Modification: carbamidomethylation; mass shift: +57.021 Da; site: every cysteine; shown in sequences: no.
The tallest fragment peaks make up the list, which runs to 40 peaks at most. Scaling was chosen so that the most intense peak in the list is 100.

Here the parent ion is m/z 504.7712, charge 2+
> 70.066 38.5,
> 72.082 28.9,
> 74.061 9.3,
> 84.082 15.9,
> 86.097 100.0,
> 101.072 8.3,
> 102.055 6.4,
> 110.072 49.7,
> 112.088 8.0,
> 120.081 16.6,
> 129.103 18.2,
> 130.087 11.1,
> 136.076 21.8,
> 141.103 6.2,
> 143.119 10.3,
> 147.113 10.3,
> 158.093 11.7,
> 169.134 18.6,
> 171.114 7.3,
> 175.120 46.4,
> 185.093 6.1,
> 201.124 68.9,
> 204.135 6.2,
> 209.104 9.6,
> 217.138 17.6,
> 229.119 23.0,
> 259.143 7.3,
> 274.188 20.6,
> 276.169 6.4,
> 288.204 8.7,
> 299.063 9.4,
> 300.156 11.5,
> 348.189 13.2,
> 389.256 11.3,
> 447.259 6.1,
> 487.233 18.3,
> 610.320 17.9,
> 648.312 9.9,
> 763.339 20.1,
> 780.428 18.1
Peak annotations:
y1: 147.113
y2: 204.135
y4: 348.189
y5: 447.259
y6: 610.320
y8: 780.428
b2: 229.119
b3: 300.156
y1-H2O: 129.103
y1-NH3: 130.087
a2: 201.124
int AV-CO: 143.119
int AV: 171.114
immonium V: 72.082
immonium K-NH3: 84.082
immonium L/I: 86.097
immonium Y: 136.076
Shortlist: {"DIAVYVGSGK": "99%"}
Elemental formula: C45H73N11O15; Monoisotopic mass: 1007.5288 Da; Error: -0.9 ppm; Intensity explained: 52%; Bonds covered: 7 of 9; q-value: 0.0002; Source protein: ATP phosphoribosyltransferase (hisG, A0ABY3ZBY5); Taxon: Streptomyces rimosus; Observed mass: 1007.528 Da; Order not shown by the fragments: D1-I2, G7-S8

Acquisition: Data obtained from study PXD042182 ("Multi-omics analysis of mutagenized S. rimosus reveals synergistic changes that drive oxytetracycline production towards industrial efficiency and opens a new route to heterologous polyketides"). The material is from Streptomyces rimosus subsp. rimosus. The sample: material: cells. enzyme=trypsin. The spectra were recorded on Q Exactive HF. Charge deconvolution was applied to those fragments whose charge was readable.